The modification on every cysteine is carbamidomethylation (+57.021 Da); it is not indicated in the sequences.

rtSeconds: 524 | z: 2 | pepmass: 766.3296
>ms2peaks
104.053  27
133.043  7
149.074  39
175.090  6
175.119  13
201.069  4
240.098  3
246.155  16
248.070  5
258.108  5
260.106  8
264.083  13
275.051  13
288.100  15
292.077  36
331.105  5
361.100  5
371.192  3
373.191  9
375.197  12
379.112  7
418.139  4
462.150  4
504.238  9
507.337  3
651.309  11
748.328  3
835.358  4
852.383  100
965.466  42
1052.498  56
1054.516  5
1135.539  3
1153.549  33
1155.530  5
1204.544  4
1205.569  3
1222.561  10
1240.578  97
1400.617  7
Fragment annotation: {"y7": 852.383, "y11": 1240.578, "y9": 1052.498, "y8": 965.466, "b2": 292.077, "y10": 1153.549, "immonium M": 104.053, "y2": 246.155, "y1": 175.119, "a2": 264.083, "y3": 375.197, "y5": 651.309, "y11-H2O": 1222.561, "y4": 504.238, "y12": 1400.617, "b3": 379.112, "immonium C(cam)": 133.043, "b3-H2O": 361.100, "internal CS": 248.070, "y7-NH3": 835.358, "b4-H2O": 462.150, "y10-H2O": 1135.539, "y6-NH3": 748.328}
Candidate: MCSTSISNFEEAR
Match confidence: 99%
Other possibilities: none
Modified residues: only the fixed ones
Formula: C61H98N18O24S2
Monoisotopic mass: 1530.6443 Da
Error: +0.2 ppm
Explained intensity: 79%
Precursor neutral mass: 1530.645 Da
Residues whose order the peaks leave open: S7-N8

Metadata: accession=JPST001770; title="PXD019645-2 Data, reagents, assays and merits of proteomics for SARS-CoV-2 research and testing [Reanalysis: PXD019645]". The proteins were cleaved with trypsin. The mass spectrometer used for acquisition was Orbitrap Fusion Lumos.